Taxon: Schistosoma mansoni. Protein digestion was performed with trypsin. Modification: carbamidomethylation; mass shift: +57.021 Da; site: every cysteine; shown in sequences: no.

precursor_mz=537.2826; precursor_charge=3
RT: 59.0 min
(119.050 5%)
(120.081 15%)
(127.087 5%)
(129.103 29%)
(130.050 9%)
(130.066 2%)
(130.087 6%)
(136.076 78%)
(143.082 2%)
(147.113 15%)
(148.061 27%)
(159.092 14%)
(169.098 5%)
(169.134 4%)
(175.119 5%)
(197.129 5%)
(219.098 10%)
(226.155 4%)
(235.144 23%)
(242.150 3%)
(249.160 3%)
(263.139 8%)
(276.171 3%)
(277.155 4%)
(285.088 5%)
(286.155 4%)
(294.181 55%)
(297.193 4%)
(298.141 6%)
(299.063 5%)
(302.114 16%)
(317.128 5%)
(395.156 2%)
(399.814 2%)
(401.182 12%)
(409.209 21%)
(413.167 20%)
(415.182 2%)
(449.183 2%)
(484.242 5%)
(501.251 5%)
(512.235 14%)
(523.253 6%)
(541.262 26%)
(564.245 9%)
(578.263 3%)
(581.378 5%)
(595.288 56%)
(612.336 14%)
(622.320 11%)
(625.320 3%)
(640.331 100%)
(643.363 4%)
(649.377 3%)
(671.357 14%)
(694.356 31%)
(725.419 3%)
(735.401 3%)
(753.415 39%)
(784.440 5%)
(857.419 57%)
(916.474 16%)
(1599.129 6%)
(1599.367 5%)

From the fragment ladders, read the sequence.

With a charge of 3+, the precursor at m/z 537.2826 amounts to 1608.826 Da as a neutral molecule.

With water plus a proton (19.018) as the starting point, the y ladder from the C-terminus reads:
y1 147.113: +128.095 = K
y2 294.181: +147.068 = F
y3 409.209: +115.028 = D
y4 595.288: +186.079 = W
y5 694.356: +99.068 = V
y6 857.419: +163.063 = Y
What remains between the final y ion and the whole peptide (MH+)? 752.41 = a stretch of undetermined residues

b ions in order from the N-terminus, measured from a proton (1.007):
b2 226.155: +225.148 = a gap consistent with K + P
b3 297.193: +71.038 = A
b5 541.262: +244.069 = a gap consistent with D + E, or M(+15.99) + P
b6 640.331: +99.069 = V
b7 753.415: +113.084 = L/I
b8 916.474: +163.059 = Y

The steps fix <gap 225.148>A<gap 244.069>VLYVWDFK, where a mass stands for residues that they leave open. L stands for leucine or isoleucine, which have the same mass.

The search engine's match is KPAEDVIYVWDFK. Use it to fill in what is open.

225.148 Da is KP, whose residues add up to 225.148.
244.069 Da is ED, whose residues add up to 244.070.
Total: 1608.819 Da calculated, 1608.826 Da from the precursor.

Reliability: 99%
Matched peaks: 147.113 = y1 | 294.181 = y2 | 409.209 = y3 | 595.288 = y4 | 694.356 = y5 | 857.419 = y6 | 226.155 = b2 | 297.193 = b3 | 541.262 = b5 | 640.331 = b6 | 753.415 = b7 | 916.474 = b8 | 129.103 = y1-H2O | 130.087 = y1-NH3 | 276.171 = y2-H2O | 277.155 = y2-NH3 | 578.263 = y4-NH3 | 523.253 = b5-H2O | 622.320 = b6-H2O | 735.401 = b7-H2O | 612.336 = a6 | 725.419 = a7 | 169.098 = PA internal | 235.144 = YV-CO internal | 263.139 = YV internal | 286.155 = VW internal | 298.141 = PAE internal | 302.114 = WD internal | 401.182 = VWD internal | 413.167 = PAED internal | 415.182 = AEDV internal | 449.183 = WDF internal | 512.235 = PAEDV internal | 564.245 = YVWD internal | 625.320 = PAEDVI internal | 120.081 = imm. F | 136.076 = imm. Y | 159.092 = imm. W